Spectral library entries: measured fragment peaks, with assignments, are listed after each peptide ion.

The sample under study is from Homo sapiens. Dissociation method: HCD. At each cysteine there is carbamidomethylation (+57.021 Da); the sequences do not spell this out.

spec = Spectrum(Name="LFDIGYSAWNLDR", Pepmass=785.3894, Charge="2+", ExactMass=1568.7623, mz_values=np.array([110.072, 120.081, 129.103, 130.087, 136.076, 141.103, 143.118, 147.113, 159.092, 169.098, 171.113, 175.119, 201.124, 229.118, 233.165, 244.165, 256.166, 261.160, 263.102, 272.172, 286.140, 289.161, 290.147, 334.177, 341.219, 376.187, 433.208, 461.274, 517.276, 671.281, 703.351, 774.392, 775.386, 861.422, 1024.484, 1064.483, 1081.507, 1194.593, 1309.618, 1456.691]), intensity_values=np.array([12, 62, 14, 4, 23, 5, 6, 7, 10, 6, 4, 40, 19, 5, 56, 7, 5, 29, 10, 4, 6, 4, 4, 5, 12, 73, 6, 4, 10, 7, 17, 14, 6, 45, 26, 4, 100, 25, 40, 4]), assignment=["", "immonium F", "", "", "immonium Y", "", "internal IG-28", "", "immonium W", "", "internal IG", "y1", "internal DI-28", "internal DI", "a2", "", "", "b2", "internal FD", "", "internal DIG", "", "y2", "internal IGY", "", "b3", "internal FDIG", "", "y4", "", "y5", "y6", "", "y7", "y8", "y9-17", "y9", "y10", "y11", "y12"])
Confidence: 99%